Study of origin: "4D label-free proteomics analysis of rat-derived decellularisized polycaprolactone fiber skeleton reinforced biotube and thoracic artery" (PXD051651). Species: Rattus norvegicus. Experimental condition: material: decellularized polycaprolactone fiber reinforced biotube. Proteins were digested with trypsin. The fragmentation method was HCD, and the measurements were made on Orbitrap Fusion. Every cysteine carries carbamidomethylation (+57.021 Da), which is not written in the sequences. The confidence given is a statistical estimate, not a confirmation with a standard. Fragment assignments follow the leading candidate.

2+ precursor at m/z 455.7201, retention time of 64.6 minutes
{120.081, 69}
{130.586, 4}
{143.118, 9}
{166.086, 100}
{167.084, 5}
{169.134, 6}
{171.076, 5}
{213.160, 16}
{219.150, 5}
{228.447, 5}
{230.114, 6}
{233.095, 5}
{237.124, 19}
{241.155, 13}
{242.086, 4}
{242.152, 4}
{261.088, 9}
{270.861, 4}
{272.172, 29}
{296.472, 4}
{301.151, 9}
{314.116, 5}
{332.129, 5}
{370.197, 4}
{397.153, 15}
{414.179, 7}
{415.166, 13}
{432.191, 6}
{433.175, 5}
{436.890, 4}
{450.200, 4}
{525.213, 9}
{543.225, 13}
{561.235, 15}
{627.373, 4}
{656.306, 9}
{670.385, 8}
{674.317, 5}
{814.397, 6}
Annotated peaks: [(166.086, "y1"), (120.081, "imm. F"), (237.124, "y2"), (561.235, "b5"), (415.166, "b4-H2O"), (543.225, "b5-H2O"), (301.151, "internal ATQ"), (656.306, "b6-H2O"), (261.088, "b2"), (230.114, "internal TQ"), (432.191, "internal MATQ"), (314.116, "b3-H2O"), (433.175, "b4"), (674.317, "b6"), (332.129, "b3"), (233.095, "a2"), (242.152, "internal QL")]
Hits:
1. EMATQLAF [0.99]
Chemical formula: C40H63N9O13S; Bond coverage: 6 of 7; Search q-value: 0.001; From protein: Collagen alpha-2(I) chain (Col1a2, P02466); Species: Rattus norvegicus; Measured neutral mass: 909.426 Da